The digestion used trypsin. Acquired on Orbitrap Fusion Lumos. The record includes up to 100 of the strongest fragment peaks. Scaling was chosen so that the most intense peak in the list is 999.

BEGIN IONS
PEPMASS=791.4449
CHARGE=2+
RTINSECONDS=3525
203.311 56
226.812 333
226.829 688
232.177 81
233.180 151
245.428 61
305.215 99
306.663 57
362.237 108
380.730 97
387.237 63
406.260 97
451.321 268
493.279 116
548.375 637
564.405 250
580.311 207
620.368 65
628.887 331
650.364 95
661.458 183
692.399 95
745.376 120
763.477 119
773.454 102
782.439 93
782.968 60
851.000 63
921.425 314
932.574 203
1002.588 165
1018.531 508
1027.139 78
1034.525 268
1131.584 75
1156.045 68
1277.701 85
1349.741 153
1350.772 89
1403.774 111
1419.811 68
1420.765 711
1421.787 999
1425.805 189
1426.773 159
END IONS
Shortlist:
#1 [TMTpro]-GMSPEDLPK[TMTpro]	0.95
Elemental formula: C57[13C]14H118N12[15N]4O21S | Backbone bonds with an ion: 6 of 8 | Organism: Bdellovibrio bacteriovorus | Measured neutral mass: 1580.875 Da
Peak labels:
m/z 548.375: y2
m/z 921.425: b6
m/z 451.321: y1
m/z 1034.525: b7
m/z 580.311: b3
m/z 661.458: y3
m/z 1002.588: y6
m/z 493.279: b2
m/z 362.237: b1
m/z 305.215: intact tag
m/z 782.439: p-18^2
m/z 1131.584: b8